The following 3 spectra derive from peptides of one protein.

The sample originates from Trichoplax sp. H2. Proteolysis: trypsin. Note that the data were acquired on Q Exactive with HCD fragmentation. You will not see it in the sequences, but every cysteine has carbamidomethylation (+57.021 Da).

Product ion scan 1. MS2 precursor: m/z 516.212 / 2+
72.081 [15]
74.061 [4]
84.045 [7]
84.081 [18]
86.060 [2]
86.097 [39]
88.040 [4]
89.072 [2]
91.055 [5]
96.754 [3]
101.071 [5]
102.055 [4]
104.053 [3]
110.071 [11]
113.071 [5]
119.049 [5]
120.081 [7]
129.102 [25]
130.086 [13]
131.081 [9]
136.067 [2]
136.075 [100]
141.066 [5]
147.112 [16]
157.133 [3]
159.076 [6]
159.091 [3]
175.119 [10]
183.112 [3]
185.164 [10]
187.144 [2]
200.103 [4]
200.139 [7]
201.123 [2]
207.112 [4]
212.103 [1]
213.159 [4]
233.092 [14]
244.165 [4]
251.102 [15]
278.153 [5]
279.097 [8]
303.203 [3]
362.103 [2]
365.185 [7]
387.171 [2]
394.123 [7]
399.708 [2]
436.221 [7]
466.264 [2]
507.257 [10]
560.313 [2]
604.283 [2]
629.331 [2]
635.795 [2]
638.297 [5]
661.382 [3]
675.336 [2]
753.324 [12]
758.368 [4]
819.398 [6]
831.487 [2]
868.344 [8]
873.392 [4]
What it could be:
  YDDMAASMK (confidence 99%)
Marked peaks:
- 147.112: y1
- 278.153: y2
- 365.185: y3
- 436.221: y4
- 507.257: y5
- 638.297: y6
- 753.324: y7
- 868.344: y8
- 279.097: b2
- 394.123: b3
- 129.102: y1-H2O
- 130.086: y1-NH3
- 251.102: a2
- 131.081: internal AS-CO
- 141.066: internal AS-H2O
- 159.076: internal AS
- 362.103: internal DDM
- 84.081: immonium K-NH3
- 88.040: immonium D
- 104.053: immonium M
- 136.075: immonium Y

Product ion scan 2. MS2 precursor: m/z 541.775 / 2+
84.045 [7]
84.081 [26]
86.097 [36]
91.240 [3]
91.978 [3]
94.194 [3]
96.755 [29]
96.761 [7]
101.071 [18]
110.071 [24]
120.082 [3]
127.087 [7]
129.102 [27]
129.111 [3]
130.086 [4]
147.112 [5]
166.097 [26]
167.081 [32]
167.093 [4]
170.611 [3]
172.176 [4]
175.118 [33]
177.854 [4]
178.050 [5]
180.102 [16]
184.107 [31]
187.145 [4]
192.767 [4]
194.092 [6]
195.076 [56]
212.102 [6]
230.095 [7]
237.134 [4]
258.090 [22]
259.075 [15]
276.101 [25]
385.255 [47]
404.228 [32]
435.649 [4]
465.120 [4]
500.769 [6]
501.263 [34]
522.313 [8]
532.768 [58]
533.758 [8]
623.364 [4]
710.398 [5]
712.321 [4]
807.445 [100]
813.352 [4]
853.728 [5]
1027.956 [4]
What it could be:
  QM(+15.99)PSTHPIR (confidence 99%)
Marked peaks:
- 175.118: y1
- 385.255: y3
- 522.313: y4
- 623.364: y5
- 710.398: y6
- 807.445: y7
- 404.228: y7++
- 276.101: b2
- 212.102: b2-CH4SO
- 258.090: b2-H2O
- 259.075: b2-NH3
- 101.071: a1
- 532.768: precursor-H2O++
- 84.045: immonium Q-NH3
- 86.097: immonium L/I
- 110.071: immonium H

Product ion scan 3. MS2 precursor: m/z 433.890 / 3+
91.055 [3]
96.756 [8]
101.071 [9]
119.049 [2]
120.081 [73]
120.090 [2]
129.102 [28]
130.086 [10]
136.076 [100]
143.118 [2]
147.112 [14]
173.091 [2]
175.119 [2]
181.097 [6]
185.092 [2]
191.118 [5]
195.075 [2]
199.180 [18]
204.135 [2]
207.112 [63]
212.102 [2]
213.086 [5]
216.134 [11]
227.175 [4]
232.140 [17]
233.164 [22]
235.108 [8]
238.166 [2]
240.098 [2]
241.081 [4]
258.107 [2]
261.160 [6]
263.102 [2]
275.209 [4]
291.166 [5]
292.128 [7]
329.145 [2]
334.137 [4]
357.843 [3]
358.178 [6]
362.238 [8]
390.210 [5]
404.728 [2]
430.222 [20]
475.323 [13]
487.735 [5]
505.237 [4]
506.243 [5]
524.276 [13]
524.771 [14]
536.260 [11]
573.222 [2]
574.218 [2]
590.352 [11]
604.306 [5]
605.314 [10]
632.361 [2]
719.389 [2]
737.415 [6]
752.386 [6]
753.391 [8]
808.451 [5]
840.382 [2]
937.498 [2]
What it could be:
  AYQEAFDLSKK (confidence 99%)
Marked peaks:
- 147.112: y1
- 275.209: y2
- 362.238: y3
- 475.323: y4
- 238.166: y4++
- 590.352: y5
- 737.415: y6
- 808.451: y7
- 404.728: y7++
- 937.498: y8
- 235.108: b2
- 129.102: y1-H2O
- 130.086: y1-NH3
- 524.276: y9-H2O++
- 524.771: y9-NH3++
- 207.112: a2
- 216.134: internal SK
- 240.098: internal QE-H2O
- 258.107: internal QE
- 263.102: internal FD
- 292.128: internal YQ
- 329.145: internal QEA
- 334.137: internal AFD
- 101.071: immonium Q
- 120.081: immonium F
- 136.076: immonium Y

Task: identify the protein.
14-3-3 domain-containing protein (TRIADDRAFT_63361, B3S468, Trichoplax adhaerens).

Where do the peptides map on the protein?
YDDMAASMK (20-28), AYQEAFDLSKK (152-162), QMPSTHPIR (163-171).

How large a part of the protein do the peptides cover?
They account for 29 of the protein's 246 residues (12%).